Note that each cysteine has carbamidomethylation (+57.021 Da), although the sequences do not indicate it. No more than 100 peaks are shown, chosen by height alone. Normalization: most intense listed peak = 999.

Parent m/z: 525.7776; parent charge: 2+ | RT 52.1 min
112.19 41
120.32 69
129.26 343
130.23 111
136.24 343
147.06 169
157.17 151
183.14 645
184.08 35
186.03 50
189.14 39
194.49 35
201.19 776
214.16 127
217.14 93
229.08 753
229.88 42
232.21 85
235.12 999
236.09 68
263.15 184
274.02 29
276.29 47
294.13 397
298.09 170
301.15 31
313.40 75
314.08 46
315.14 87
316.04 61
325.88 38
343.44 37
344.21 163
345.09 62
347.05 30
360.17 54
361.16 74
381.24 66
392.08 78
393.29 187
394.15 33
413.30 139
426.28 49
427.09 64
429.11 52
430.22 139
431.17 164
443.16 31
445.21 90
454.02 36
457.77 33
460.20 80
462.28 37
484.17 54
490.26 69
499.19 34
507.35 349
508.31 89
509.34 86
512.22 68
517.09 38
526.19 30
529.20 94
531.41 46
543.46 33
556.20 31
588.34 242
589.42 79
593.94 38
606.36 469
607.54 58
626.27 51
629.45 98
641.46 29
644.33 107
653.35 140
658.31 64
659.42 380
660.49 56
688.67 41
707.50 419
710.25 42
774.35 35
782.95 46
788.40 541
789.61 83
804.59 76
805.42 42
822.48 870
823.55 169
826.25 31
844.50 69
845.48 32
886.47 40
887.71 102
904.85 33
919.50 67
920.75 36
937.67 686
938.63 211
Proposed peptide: LDDTVNVFK
Chance of being right: 99%
PTMs: none
Matched intensity: 43%
Backbone bonds with an ion: 8 of 8
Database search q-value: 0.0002
Precursor neutral mass: 1049.541 Da
Peak identities: y7 (822.48), a2 (201.19), b2 (229.08), y8 (937.67), y5 (606.36), y6 (707.50), y2 (294.13), y4 (507.35), y8 isotope (938.63), y3 (393.29), y7 isotope (823.55), y1 (147.06), b3 (344.21), b4 (445.21), y4 isotope (508.31), y4-NH3 (490.26), y8-H2O (919.50), b6 (658.31), y5 isotope (607.54), b8-H2O (886.47), y3 isotope (394.15)

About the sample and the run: Species: Methylorubrum extorquens PA1. The sample: strain: PA1; material: bacterial cells. The digest was prepared with trypsin. How were the spectra acquired? On Orbitrap Fusion, using HCD. Expect fragment mass errors of up to 0.5 m/z.